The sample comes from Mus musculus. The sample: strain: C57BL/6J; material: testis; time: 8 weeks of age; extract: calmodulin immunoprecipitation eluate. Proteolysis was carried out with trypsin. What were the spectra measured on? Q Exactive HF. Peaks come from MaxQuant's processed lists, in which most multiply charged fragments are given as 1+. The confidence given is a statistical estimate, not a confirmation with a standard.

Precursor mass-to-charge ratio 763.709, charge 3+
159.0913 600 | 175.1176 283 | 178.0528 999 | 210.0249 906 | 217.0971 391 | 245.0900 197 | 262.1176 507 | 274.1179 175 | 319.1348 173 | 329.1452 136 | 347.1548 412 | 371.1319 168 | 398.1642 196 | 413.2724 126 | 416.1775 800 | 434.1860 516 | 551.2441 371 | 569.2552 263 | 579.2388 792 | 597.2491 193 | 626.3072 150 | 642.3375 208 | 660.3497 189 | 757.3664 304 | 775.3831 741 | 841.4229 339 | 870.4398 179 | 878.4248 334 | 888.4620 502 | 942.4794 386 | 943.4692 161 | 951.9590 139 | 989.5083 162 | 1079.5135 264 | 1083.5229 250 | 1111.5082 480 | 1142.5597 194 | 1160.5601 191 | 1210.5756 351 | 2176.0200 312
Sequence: ISWFVNNVEVHTAQTQTHR with a sodium ion in place of a proton (+21.982 Da) (unlocalised) [highly likely, 90%]
Neutral mass: 2288.105 Da
What each peak is:
159.09 → imm(W)
175.12 → y1
642.34 → y5
841.42 → y7
878.42 → y15++
942.48 → y8
943.47 → b8-NH3
951.96 → y16++
1079.51 → y9
1083.52 → a9
1111.51 → b9
1210.58 → b10
2176.02 → y18